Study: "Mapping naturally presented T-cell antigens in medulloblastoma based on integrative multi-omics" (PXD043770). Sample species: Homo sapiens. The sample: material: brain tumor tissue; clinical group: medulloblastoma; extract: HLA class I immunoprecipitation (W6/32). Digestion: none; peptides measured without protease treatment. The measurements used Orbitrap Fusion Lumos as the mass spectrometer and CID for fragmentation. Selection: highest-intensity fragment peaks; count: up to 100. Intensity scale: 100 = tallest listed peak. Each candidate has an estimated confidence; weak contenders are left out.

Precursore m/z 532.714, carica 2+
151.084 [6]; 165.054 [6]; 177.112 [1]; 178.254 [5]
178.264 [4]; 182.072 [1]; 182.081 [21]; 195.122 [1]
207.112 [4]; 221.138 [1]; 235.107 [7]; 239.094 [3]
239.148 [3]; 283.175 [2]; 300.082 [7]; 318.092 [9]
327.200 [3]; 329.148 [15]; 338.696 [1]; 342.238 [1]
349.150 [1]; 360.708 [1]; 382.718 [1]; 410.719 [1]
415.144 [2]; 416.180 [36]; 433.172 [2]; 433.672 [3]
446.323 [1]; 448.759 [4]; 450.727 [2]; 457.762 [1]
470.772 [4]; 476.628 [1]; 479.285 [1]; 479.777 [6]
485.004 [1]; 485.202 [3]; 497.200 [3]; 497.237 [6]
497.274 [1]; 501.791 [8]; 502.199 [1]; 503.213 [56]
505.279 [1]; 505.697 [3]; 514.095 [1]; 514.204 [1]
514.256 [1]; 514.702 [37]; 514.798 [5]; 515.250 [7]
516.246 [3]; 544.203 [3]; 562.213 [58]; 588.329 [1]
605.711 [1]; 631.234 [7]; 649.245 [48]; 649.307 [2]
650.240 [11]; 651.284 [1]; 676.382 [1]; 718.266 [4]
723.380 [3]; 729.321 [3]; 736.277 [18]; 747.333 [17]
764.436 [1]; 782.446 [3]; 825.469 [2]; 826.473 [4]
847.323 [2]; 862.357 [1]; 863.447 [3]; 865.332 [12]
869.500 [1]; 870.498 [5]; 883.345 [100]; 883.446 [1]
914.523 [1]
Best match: DSDPFSSFY, 0.99
Calculated mass: 1063.4135 Da
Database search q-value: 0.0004
Protein: 26S proteasome non-ATPase regulatory subunit 5 (PSMD5, Q16401)
Residues whose order the peaks leave open: D1-S2
Assignments: 883.345 -> b8, 562.213 -> b5, 503.213 -> y4, 649.245 -> b6, 416.180 -> y3, 182.081 -> y1, 736.277 -> b7, 747.333 -> y6, 329.148 -> y2, 865.332 -> b8-H2O, 318.092 -> b3, 235.107 -> int(FS), 631.234 -> b6-H2O, 300.082 -> b3-H2O, 718.266 -> b7-H2O, 207.112 -> int(FS-CO), 729.321 -> y6-H2O, 485.202 -> y4-H2O, 544.203 -> b5-H2O, 415.144 -> b4, 862.357 -> y7